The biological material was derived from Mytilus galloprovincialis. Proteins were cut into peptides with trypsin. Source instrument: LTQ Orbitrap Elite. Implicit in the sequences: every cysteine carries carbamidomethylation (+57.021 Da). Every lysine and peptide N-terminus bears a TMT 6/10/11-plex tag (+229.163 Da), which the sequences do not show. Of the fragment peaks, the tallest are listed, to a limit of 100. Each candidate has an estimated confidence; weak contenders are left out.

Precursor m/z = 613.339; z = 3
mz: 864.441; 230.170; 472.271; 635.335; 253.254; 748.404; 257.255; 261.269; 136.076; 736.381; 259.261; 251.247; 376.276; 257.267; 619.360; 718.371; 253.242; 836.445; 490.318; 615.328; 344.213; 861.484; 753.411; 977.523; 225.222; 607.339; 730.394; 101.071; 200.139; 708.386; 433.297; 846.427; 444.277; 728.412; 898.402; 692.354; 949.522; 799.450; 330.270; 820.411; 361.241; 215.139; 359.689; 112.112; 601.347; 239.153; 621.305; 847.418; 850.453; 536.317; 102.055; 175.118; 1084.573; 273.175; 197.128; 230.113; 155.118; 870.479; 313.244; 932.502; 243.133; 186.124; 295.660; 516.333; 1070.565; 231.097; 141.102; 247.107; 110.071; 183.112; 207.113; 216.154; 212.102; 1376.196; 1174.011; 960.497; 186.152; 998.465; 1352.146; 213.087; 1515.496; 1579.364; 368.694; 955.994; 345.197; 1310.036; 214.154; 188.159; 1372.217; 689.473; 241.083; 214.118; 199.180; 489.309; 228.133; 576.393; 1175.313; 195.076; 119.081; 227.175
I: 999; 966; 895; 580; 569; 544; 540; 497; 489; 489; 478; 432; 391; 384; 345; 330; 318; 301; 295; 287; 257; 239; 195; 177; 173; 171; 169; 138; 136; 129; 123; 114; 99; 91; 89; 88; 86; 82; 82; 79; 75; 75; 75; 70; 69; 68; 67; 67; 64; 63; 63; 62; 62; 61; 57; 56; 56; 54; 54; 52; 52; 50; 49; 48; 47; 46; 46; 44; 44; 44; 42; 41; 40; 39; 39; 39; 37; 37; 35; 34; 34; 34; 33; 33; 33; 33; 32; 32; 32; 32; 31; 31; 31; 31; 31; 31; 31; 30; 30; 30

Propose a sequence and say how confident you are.
NQYTQIIEENK
Confidence in the match: confident

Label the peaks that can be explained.
mz,ion
101.071,imm(Q)
102.055,imm(E)
136.076,imm(Y)
199.180,II-CO internal
212.102,TQ-H2O internal
215.139,IE-CO internal
227.175,II internal
230.113,TQ internal
230.170,cleaved tag
243.133,IE internal
344.213,b1
376.276,y1
444.277,a2
472.271,b2
490.318,y2
601.347,y3-H2O
607.339,prec-H2O³⁺
619.360,y3
635.335,b3
708.386,a4
718.371,b4-H2O
730.394,y4-H2O
736.381,b4
748.404,y4
836.445,a5
846.427,b5-H2O
847.418,b5-NH3
861.484,y5
864.441,b5
960.497,b6-NH3
977.523,b6

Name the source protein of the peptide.
Protocadherin Fat 4 (MGAL_10B040811, A0A8B6CNR6), residues 294 to 304 (shared; other genes: 2).